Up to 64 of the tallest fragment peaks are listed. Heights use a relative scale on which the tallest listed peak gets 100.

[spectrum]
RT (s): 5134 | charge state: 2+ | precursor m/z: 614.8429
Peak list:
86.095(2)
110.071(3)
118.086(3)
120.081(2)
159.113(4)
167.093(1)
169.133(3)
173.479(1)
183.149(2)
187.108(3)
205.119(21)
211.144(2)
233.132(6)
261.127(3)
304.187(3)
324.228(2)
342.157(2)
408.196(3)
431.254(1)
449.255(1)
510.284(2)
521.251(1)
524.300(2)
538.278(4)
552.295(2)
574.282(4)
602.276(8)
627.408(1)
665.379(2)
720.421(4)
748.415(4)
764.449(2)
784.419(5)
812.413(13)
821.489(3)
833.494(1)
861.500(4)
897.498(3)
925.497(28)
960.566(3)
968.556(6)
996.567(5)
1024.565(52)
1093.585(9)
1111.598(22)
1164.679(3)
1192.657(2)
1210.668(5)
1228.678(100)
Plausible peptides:
1. M(ox)LFGHPLLVSV (confidence 99%)
Mass error: +2.2 ppm | Intensity explained: 90% | Cleavages seen: 7 of 10 | From protein: Ubiquitin carboxyl-terminal hydrolase 11 (USP11, P51784) | Location: 611-621
Fragment ions: 1228.678 precursor; 1024.565 b9; 925.497 b8; 1111.598 b10; 205.119 y2; 812.413 b7; 1093.585 b10-H2O; 602.276 b5; 968.556 y9; 233.132 a2; 784.419 a7; 996.567 a9; 574.282 a5; 748.415 b7-CH4SO; 861.500 b8-CH4SO; 538.278 b5-CH4SO; 118.086 y1; 187.108 y2-H2O; 960.566 b9-CH4SO; 261.127 b2; 897.498 a8; 304.187 y3; 110.071 Imm-H; 408.196 b3; 821.489 y8; 86.095 Imm-L/I; 342.157 FGH internal; 120.081 Imm-F; 211.144 PL internal; 324.228 PLL internal; 183.149 PL-CO internal; 627.408 y6

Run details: Source organism: Homo sapiens. The sample: run type: fraction series; strain: SK-N-MC expressing HLA-A*02:01; material: cells; health: Ewing sarcoma; treatment: untreated; extract: HLA class I peptides (bb7.2 immunoprecipitation); fraction: 4. The peptides went into the measurement without being digested by a protease. Measured on Orbitrap Fusion.